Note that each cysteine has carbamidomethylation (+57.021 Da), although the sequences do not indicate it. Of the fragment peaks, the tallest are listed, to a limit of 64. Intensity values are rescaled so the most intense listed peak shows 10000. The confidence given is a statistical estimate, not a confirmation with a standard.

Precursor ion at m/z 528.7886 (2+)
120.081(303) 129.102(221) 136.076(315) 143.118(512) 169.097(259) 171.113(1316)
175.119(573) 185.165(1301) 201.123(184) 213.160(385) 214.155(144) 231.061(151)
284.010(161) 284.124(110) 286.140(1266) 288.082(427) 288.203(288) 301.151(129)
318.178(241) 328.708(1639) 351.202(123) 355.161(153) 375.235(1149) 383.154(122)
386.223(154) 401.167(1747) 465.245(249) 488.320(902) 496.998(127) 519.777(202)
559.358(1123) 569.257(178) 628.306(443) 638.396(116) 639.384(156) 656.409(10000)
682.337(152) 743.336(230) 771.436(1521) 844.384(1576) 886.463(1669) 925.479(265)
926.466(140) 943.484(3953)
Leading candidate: LGDDPALSLR (prob. 0.99)
Matched intensity: 83%
Backbone bonds with an ion: 9 of 9
Protein: Receptor expression-enhancing protein 2 (REEP2, Q9BRK0)
Position in protein: 186-195
Taxon: Homo sapiens
Observed mass: 1055.563 Da
Order taken from the database: none
Annotated peaks: 656.409 -> y(6); 943.484 -> y(9); 401.167 -> b(4); 886.463 -> y(8); 328.708 -> y(6) 2+; 771.436 -> y(7); 171.113 -> b(2); 286.140 -> b(3); 375.235 -> y(3); 559.358 -> y(5); 488.320 -> y(4); 175.119 -> y(1); 143.118 -> a(2); 288.082 -> int(GDD); 288.203 -> y(2); 925.479 -> y(9)-H2O; 169.097 -> int(PA); 201.123 -> int(LS); 569.257 -> b(6); 639.384 -> y(6)-NH3; 386.223 -> y(7) 2+; 682.337 -> b(7); 231.061 -> int(DD); 926.466 -> y(9)-NH3; 383.154 -> b(4)-H2O; 638.396 -> y(6)-H2O; 284.124 -> int(DPA)

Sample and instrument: Species of origin: Homo sapiens. Fragmentation type: HCD.